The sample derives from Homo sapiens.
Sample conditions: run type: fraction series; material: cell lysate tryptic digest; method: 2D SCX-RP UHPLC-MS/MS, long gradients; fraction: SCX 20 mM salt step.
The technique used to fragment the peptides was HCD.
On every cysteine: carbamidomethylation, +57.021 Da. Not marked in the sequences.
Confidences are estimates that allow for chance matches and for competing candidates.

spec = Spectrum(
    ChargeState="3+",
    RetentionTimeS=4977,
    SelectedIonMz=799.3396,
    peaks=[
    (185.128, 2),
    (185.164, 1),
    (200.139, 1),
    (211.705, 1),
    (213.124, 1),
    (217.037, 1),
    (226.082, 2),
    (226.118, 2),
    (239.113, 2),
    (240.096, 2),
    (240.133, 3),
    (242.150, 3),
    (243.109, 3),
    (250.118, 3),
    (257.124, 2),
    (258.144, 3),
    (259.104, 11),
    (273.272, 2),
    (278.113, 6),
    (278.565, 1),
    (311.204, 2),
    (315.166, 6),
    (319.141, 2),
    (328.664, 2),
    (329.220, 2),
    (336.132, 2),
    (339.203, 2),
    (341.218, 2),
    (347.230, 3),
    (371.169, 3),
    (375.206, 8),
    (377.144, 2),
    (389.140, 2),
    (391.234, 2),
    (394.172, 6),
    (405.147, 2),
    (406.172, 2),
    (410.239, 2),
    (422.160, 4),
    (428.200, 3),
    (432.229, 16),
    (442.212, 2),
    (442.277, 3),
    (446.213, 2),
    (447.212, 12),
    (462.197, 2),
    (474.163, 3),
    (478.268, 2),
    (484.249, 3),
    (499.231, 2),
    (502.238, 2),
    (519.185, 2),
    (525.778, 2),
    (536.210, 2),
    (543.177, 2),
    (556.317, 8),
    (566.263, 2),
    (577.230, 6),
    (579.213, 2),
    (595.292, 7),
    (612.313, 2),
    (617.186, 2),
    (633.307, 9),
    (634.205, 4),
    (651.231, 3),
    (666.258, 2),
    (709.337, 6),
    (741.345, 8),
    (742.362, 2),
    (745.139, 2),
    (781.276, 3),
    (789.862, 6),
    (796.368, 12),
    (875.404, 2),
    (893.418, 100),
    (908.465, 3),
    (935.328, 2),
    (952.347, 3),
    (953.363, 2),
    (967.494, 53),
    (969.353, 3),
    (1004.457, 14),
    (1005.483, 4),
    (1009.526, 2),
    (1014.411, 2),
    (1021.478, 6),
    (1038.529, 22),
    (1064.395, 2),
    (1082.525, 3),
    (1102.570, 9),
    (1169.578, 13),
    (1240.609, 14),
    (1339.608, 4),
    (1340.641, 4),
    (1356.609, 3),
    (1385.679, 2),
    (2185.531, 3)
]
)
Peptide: SGNYNDFGNYNQQPSNYGPMK at M+1 - 0.55; else SGNYNDFGNYN(deam)QQPSNYGPMK - 0.15; else SGNYNDFGNYNQ(deam)QPSNYGPMK - 0.10; else SGNYNDFGN(deam)YNQQPSNYGPMK - 0.05
Source protein: Heterogeneous nuclear ribonucleoproteins A2/B1 (HNRNPA2B1, P22626)
Position in protein: 297-317
Peak identities for the first candidate: internal-QP (226.118) | internal-NQ (243.109) | internal-NY-CO (250.118) | internal-QQ (257.124) | b3 (259.104) | internal-NY (278.113) | internal-FGN (319.141) | internal-NQQ (371.169) | y3 (375.206) | internal-NDF (377.144) | a4 (394.172) | b4-NH3 (405.147) | internal-YNQ (406.172) | b4 (422.160) | y4 (432.229) | y8²⁺ (447.212) | internal-PSNY (462.197) | y9-H2O²⁺ (502.238) | b5-NH3 (519.185) | b5 (536.210) | y10-H2O²⁺ (566.263) | y5 (595.292) | b6-NH3 (634.205) | b6 (651.231) | y6 (709.337) | b7-NH3 (781.276) | y7 (796.368) | y8-H2O (875.404) | y8 (893.418) | b9-NH3 (952.347) | y9-NH3 (1004.457) | y9 (1021.478)
Further peaks fit a co-eluting peptide: IGSVAMAPQADNPLGR, charge 2, m/z 798.91; its peaks: b3 (258.144) | y4 (442.277) | y5 (556.317) | y9 (967.494) | y10 (1038.529) | y11 (1169.578) | y12 (1240.609)